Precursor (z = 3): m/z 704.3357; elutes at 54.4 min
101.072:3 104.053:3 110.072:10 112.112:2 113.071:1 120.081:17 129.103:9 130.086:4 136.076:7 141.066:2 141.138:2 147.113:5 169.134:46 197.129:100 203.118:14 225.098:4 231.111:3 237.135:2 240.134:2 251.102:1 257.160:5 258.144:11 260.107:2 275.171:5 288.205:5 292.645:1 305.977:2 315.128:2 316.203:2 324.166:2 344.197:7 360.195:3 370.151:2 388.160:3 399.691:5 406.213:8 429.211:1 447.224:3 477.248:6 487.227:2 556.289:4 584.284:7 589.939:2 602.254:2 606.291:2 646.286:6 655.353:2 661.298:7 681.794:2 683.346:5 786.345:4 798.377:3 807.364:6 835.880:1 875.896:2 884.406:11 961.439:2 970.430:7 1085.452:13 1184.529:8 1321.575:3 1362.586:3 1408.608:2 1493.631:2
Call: [Delta:H(2)C(2)]-LGFPVYSHVDYSNEAMQK 0.85
Modified residues: an acetaldehyde adduct on the N-terminus | Calculated monoisotopic mass: 2109.9830 Da | Precursor error: +1.1 ppm | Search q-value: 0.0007 | Source protein: Glycine N-acyltransferase (GLYAT, Q6IB77) | Position in protein: 257-274 | Species: Homo sapiens | Order taken from the database: L1-G2, S12-N13
Annotated peaks: 197.129 [b(2)] | 169.134 [a(2)] | 120.081 [immonium F] | 1085.452 [y(9)] | 884.406 [y(15)^2] | 258.144 [y(2)-NH3] | 110.072 [immonium H] | 129.103 [y(1)-H2O] | 1184.529 [y(10)] | 406.213 [y(3)] | 584.284 [internal PVYSH] | 136.076 [immonium Y] | 344.197 [b(3)] | 661.298 [y(11)^2] | 970.430 [y(8)] | 807.364 [y(7)] | 477.248 [y(4)] | 683.346 [internal PVYSHV] | 275.171 [y(2)] | 257.160 [y(2)-H2O] | 147.113 [y(1)] | 786.345 [y(13)^2] | 225.098 [internal SH] | 130.086 [y(1)-NH3] | 388.160 [internal YSH] | 104.053 [immonium M] | 447.224 [internal PVYS] | 360.195 [internal PVY] | 101.072 [immonium Q] | 1321.575 [y(11)] | 606.291 [y(5)] | 112.112 [a(1)] | 316.203 [a(3)] | 1408.608 [y(12)] | 875.896 [y(15)-NH3^2] | 589.939 [y(15)^3] | 260.107 [internal MQ] | 237.135 [internal HV] | 487.227 [internal VYSH] | 324.166 [internal SHV] | 370.151 [internal YSH-H2O] | 315.128 [internal NEA] | 835.880 [y(14)^2] | 251.102 [internal YS]

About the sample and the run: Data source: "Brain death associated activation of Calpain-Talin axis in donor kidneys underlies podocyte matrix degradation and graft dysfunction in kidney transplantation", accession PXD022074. Taxonomy: Homo sapiens. Experimental condition: run type: fraction series; material: kidney cortex biopsy, pooled; fraction: gel slice 17. Proteolysis was carried out with trypsin. Measured on Q Exactive HF.